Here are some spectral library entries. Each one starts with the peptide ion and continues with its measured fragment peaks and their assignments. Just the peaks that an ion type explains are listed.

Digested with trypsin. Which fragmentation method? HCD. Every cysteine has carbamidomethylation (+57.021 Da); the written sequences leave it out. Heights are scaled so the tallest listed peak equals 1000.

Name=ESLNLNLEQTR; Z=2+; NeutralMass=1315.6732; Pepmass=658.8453
peak 760.394 1000 [y6]
peak 873.478 609 [y7]
peak 987.520 589 [y8]
peak 646.352 481 [y5]
peak 533.268 408 [y4]
peak 228.134 306 [internal-LN]
peak 312.155 203 [b3-H2O]
peak 404.225 192 [y3]
peak 426.197 188 [b4-H2O]
peak 199.071 176 [b2-H2O]
peak 743.368 155 [y6-NH3]
peak 217.081 137 [b2]
peak 970.494 125 [y8-NH3]
peak 539.281 123 [b5-H2O]
peak 276.166 123 [y2]
peak 175.119 116 [y1]
peak 200.139 107 [internal-LN-CO]
peak 427.182 92 [b4-NH3]
peak 1100.605 82 [y9]
peak 189.087 77 [a2]
peak 173.129 65 [internal-SL-CO]
peak 444.210 53 [b4]
peak 183.113 52 [internal-SL-H2O]
peak 387.200 48 [y3-NH3]
peak 557.289 48 [b5]
peak 315.165 45 [y5-NH3^2]
peak 201.122 43 [internal-SL]
peak 515.259 29 [y4-H2O]
peak 259.140 27 [y2-NH3]
peak 516.244 24 [y4-NH3]
peak 742.384 24 [y6-H2O]
peak 357.176 24 [internal-NLE]
peak 856.460 22 [y7-NH3]
peak 330.167 21 [b3]
ID confidence: 99%